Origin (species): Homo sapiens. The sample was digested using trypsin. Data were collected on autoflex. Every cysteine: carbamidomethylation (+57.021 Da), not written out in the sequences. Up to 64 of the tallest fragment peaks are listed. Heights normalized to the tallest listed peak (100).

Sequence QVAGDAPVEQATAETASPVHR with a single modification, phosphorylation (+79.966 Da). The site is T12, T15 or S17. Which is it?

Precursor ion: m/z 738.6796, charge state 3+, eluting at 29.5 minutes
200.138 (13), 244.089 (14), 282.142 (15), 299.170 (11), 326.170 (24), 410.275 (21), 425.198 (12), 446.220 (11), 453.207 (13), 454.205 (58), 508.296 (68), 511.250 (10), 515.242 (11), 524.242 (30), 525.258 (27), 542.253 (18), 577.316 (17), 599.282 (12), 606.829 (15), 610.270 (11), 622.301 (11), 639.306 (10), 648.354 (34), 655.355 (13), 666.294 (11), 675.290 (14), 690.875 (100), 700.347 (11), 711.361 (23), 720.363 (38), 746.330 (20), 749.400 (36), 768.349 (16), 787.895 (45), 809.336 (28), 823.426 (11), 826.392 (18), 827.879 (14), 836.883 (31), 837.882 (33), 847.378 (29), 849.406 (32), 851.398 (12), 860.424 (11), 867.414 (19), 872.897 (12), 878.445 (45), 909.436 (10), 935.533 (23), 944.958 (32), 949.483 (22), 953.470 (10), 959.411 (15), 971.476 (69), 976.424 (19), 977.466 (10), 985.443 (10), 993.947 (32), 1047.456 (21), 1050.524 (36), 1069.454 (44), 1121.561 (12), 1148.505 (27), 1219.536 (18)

The site is S17, that is, QVAGDAPVEQATAETAS[Phospho]PVHR. It is S17, and not T15, that fits y5+ at 675.290 and y6+ at 746.330. y6+ at 746.330, y7+ at 847.378 and y9+ at 1047.456 can be matched with the modification on S17, but not with it on T12.

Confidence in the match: 99%
Peak labels:
mz,ion
200.138,a2+
244.089,internal AGD
282.142,b3-NH3+
299.170,b3+
326.170,internal PVE
453.207,b5-H2O+
508.296,y4+
542.253,b6+
577.316,y5-H3PO4+
610.270,y11++
639.306,b7+
648.354,y6-H3PO4+
675.290,y5+
720.363,b8-H2O+
746.330,y6+
749.400,y7-H3PO4+
787.895,y15-H3PO4++
827.879,y15-H2O++
836.883,y15++
847.378,y7+
849.406,b9-H2O+
867.414,b9+
878.445,y8-H3PO4+
909.436,y18-H3PO4++
944.958,y19-H3PO4++
949.483,y9-H3PO4+
976.424,y8+
977.466,b10-H2O+
985.443,y19-NH3++
993.947,y19++
1047.456,y9+
1050.524,y10-H3PO4+
1121.561,y11-H3PO4+
1148.505,y10+
1219.536,y11+